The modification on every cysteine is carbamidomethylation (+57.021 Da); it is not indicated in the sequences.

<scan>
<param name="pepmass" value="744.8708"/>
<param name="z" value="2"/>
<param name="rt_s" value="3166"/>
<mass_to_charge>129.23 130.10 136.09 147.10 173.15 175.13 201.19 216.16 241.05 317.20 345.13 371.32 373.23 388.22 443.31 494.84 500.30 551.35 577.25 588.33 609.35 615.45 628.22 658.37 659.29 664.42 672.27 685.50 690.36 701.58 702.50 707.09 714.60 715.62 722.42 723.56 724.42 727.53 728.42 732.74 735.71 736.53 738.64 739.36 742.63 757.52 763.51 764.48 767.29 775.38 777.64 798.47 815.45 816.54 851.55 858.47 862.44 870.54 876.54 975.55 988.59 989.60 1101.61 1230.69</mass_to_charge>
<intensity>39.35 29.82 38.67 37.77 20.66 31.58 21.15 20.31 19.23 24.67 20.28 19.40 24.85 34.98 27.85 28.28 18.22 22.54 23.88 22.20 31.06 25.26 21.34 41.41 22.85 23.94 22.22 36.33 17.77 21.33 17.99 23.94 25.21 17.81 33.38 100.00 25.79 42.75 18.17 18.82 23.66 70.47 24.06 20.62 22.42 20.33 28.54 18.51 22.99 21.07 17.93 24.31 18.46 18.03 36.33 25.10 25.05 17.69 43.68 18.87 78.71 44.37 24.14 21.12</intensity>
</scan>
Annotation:
y1-H2O	129.23
imm Y	136.09
y1	147.10
b2-H2O	241.05
y3	317.20
b3	388.22
y8++	494.84
y9++	551.35
y5	609.35
b10++	615.45
y6	722.42
a6	739.36
b6	767.29
y7	851.55
b7-H2O	862.44
y8	988.59
y8 isotope	989.60
y9	1101.61
y10	1230.69
Proposed sequence: [Carbamyl]-SQELHELYEGLK
Match probability: 0.75
Runners-up: none close

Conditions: The sample under study is from Mus musculus. Protease: trypsin. Note that the data were acquired on Orbitrap Fusion ETD with HCD fragmentation. Fragment m/z values are accurate only to about 0.5.